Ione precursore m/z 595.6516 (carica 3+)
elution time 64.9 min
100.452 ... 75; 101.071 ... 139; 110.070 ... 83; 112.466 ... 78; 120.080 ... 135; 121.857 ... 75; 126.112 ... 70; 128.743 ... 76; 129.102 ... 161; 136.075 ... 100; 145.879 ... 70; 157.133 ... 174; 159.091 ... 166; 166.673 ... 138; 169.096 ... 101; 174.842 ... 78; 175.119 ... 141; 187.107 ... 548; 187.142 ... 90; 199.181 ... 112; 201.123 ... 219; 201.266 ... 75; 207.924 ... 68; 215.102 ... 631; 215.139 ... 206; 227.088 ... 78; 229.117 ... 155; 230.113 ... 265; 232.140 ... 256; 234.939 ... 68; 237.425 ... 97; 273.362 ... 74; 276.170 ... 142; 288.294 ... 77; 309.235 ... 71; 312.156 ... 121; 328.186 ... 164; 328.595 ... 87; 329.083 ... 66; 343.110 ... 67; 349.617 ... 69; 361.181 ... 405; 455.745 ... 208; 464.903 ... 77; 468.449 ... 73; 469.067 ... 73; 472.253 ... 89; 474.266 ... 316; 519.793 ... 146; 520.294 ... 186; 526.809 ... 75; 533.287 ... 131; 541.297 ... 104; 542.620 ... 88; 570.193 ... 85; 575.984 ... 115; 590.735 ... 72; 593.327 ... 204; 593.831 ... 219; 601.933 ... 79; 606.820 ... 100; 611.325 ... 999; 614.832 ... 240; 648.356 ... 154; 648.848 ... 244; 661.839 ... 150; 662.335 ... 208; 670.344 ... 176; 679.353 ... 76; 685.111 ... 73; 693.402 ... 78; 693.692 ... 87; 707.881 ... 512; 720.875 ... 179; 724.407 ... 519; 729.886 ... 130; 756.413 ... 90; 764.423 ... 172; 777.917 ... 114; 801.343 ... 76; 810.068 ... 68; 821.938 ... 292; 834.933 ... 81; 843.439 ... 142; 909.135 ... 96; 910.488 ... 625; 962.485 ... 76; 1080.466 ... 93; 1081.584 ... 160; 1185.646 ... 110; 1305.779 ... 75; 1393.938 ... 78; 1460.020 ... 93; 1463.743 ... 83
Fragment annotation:
175.119  y1 +R
232.140  y2 +G
361.181  y3 +E
474.266  y4 +I
611.325  y5 +H
724.407  y6 +I
910.488  y7 +W
455.745  y7++
519.793  y8++ +K
1185.646  y9 +F
593.327  y9++
707.881  y11++ +TQ
472.253  y11+++
764.423  y12++ +L
821.938  y13++ +D
648.356  y10-H2O++
648.848  y10-NH3++
230.113  a2
187.142  int LT-CO
201.123  int DL-CO
215.139  int LT
229.117  int DL
276.170  int FK
101.071  imm Q
110.070  imm H
120.080  imm F
159.091  imm W
520.294  y8++ M+1
593.831  y9++ M+1
Best match: [+43.0058]-VDLTQFKWIHIEGR, 99%
PTMs: carbamylation on the N-terminus; Chemical formula: C82H125N23O22; Mass error: -2.2 ppm; Intensity explained: 50%; Protein match: Ketohexokinase (KHK, P50053); Residues: 128-141; Protein's organism: Homo sapiens; Neutral mass: 1783.933 Da

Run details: Sample source (organism): Homo sapiens. The sample: clinical group: histologically normal; time: adult; material: kidney; extract: SDS-PAGE gel protein fractionation; method: gel fractionation, LTQ Orbitrap Velos; fraction: 15. For digestion, trypsin was used. Fragmentation | HCD.